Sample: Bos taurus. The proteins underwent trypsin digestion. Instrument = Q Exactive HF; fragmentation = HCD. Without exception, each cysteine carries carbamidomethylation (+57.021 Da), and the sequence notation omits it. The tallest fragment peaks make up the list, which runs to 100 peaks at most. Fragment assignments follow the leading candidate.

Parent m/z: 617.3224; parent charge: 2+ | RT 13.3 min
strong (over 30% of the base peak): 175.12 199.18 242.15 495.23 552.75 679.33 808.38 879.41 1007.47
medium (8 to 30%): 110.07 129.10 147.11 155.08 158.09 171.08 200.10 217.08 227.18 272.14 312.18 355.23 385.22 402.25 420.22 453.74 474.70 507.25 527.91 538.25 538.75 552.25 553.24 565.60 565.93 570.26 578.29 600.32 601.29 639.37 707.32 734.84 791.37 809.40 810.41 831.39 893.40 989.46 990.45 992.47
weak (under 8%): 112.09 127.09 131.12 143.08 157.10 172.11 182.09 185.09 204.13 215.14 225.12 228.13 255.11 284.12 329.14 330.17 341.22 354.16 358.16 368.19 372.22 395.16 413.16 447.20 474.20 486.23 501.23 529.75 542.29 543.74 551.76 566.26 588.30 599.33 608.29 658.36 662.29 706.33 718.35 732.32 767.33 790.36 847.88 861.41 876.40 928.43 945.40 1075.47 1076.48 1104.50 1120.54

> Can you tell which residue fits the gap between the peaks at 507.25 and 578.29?
The two peaks differ by 71.04; this matches alanine (A), residue mass 71.04.

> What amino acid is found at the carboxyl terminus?
It is arginine (R).

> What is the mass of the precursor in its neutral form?
1232.630 Da, obtained as 2 × (m/z − 1.00728).

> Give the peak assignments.
immonium R-17 (112.09) | y1-17 (158.09) | internal QA-28 (172.11) | y1 (175.12) | a2 (199.18) | internal QA (200.10) | b2 (227.18) | internal LQ (242.15) | b3 (355.23) | y4 (420.22) | y10-18^2+ (495.23) | y5 (507.25) | y6 (578.29) | y7 (679.33) | y8-18 (790.36) | y8 (808.38) | y9-18 (861.41) | y9 (879.41) | y10-18 (989.46) | y10-17 (990.45) | y10 (1007.47)

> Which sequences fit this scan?
1) LLQAETASSSAR (prob. 0.99)

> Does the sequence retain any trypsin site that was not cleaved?
No.

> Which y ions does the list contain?
y1, y4, y5, y6, y7, y8, y9 and y10.

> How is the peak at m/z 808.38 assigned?
The annotation at m/z 808.38 is y8, which stands for the last 8 residues (ETASSSAR), charge 1+.